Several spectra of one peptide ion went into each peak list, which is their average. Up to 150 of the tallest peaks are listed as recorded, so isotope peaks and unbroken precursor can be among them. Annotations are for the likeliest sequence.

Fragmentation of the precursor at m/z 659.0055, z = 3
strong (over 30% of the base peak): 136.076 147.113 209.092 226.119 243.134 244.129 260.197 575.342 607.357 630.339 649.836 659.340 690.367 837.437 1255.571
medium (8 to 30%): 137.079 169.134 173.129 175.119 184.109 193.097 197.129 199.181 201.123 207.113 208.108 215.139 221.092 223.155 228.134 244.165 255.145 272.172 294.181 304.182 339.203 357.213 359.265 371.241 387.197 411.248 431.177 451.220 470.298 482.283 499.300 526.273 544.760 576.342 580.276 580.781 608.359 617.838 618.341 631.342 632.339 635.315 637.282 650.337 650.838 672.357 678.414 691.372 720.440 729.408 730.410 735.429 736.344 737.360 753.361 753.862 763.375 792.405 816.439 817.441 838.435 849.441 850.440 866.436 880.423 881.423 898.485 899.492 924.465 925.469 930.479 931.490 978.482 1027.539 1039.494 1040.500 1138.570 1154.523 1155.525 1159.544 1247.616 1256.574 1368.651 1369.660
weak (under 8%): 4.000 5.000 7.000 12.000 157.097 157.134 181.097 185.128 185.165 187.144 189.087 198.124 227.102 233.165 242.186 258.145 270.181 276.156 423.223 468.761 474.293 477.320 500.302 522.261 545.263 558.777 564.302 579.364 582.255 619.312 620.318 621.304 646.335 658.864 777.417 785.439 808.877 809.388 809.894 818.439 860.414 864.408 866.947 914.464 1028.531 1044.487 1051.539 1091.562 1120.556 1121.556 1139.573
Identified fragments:
147.113 → y1 +K
260.197 → y2 +L
359.265 → y3 +V
474.293 → y4 +D
575.342 → y5 +T
690.367 → y6 +D
837.437 → y7 +F
924.465 → y8 +S
1039.494 → y9 +D
1154.523 → y10 +D
1255.571 → y11 +T
1368.651 → y12 +L
753.361 → y13++ +H
866.436 → y15++ +II
244.129 → b2 +DK
357.213 → b3 +I
470.298 → b4 +I
607.357 → b5 +H
304.182 → b5++
720.440 → b6 +L
411.248 → b7++ +T
468.761 → b8++ +D
1051.539 → b9 +D
526.273 → b9++
1138.570 → b10 +S
808.877 → b14++
242.186 → y2-H2O
672.357 → y6-H2O
226.119 → b2-H2O
227.102 → b2-NH3
339.203 → b3-H2O
1120.556 → b10-H2O
579.364 → a5
187.144 → internal-LT-CO
197.129 → internal-LT-H2O
215.139 → internal-LT
431.177 → internal-DTDV
477.320 → internal-IIHL
576.342 → y5 isotope
608.359 → b5 isotope
691.372 → y6 isotope
753.862 → y13++ isotope
809.388 → b14++ isotope
809.894 → b14++ 2nd isotope
838.435 → y7 isotope
866.947 → y15++ isotope
925.469 → y8 isotope
1040.500 → y9 isotope
1121.556 → b10-H2O isotope
1139.573 → b10 isotope
1155.525 → y10 isotope
1256.574 → y11 isotope
1369.660 → y12 isotope
Proposed peptide: DKIIHLTDDSFDTDVLK
Assignment confidence: 0.99
Other candidates: none
Mods: none; Chemical formula: C87H139N21O31; Theoretical neutral mass: 1973.9946 Da; Bonds covered: 15 of 16; Protein's organism: Escherichia coli; Residues the ladder does not order: D1-K2

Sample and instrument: The analysed material came from Escherichia coli. Fragmentation was done with HCD.